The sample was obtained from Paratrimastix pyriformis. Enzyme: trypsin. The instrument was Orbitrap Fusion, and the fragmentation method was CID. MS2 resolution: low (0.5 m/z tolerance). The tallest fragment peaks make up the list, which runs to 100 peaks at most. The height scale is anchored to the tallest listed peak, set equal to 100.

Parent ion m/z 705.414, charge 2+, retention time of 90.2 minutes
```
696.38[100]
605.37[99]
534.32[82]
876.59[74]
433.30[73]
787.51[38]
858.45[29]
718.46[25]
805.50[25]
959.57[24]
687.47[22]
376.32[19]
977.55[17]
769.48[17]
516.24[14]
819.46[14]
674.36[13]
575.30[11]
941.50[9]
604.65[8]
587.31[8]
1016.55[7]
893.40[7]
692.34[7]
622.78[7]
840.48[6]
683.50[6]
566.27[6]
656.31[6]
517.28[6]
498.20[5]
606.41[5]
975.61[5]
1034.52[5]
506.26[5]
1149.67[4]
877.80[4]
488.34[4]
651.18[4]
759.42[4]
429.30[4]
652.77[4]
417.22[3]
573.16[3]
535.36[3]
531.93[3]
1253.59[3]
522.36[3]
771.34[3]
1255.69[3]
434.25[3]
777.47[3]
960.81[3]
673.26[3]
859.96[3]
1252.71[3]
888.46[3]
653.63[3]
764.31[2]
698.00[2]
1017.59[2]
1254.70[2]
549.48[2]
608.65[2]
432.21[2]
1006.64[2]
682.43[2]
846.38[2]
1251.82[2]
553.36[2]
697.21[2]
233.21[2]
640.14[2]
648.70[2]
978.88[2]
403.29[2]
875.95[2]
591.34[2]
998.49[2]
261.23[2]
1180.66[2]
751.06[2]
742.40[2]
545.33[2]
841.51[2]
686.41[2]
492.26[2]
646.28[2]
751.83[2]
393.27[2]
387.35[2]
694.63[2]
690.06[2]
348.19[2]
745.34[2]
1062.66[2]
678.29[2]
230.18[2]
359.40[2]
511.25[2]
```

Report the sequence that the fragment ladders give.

A precursor at m/z 705.414 with charge 2+ means a neutral mass of 1408.813 Da.

y series, C-terminal residue first, counted from water plus a proton (19.018):
y1 376.32: +357.30 = K(+229.16)
y2 433.30: +56.98 = G
y4 605.37: +172.07 = maybe A + T, or D + G; order not shown
y5 718.46: +113.09 = L/I
y6 819.46: +101.00 = T
y7 876.59: +57.13 = G
y8 975.61: +99.02 = V
y10 1149.67: +174.06 = maybe S + S
Last y ion to whole peptide (MH+): 260.15 = maybe E + M, or F + L/I, or L/I + M(+15.99), or P + Y; order not shown

The b series goes from the N-terminus, and its starting value is a proton (1.007):
b ion 591.34: +590.33 = an open gap
b ion 692.34: +101.00 = T
b ion 805.50: +113.16 = L/I
b ion 977.55: +172.05 = maybe A + T, or D + G; order not shown
b ion 1034.52: +56.97 = G
Going from the last b ion to the whole peptide (MH+ minus water): 357.29 = K(+229.16)

The steps fix [260.15 Da][174.06 Da]VGTL[172.05 Da]GK[TMT6plex], where a mass stands for residues that they leave open. Any L could be I.

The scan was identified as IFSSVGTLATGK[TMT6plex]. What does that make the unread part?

The gap of 260.15 is IF, calculated 260.152.
The gap of 174.06 is SS, calculated 174.064.
The gap of 172.05 is AT, calculated 172.085.
Total: 1408.813 Da calculated, 1408.813 Da from the precursor.

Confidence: high
Identified fragments:
- prec-H2O^2, 696.38
- y4, 605.37
- y3 or b5, 534.32
- y7, 876.59
- y2, 433.30
- b8-H2O, 787.51
- b9-H2O, 858.45
- y5, 718.46
- b8, 805.50
- b10-H2O, 959.57
- y1, 376.32
- b10, 977.55
- b5-H2O, 516.24
- y6, 819.46
- b7-H2O, 674.36
- y10^2, 575.30
- b11-H2O, 1016.55
- b7, 692.34
- y4 13C, 606.41
- y8, 975.61
- b11, 1034.52
- a5, 506.26
- y10, 1149.67
- y8^2, 488.34
- b4-H2O, 417.22
- y2 13C, 434.25
- a8, 777.47
- b11-H2O 13C, 1017.59
- a2, 233.21
- b6, 591.34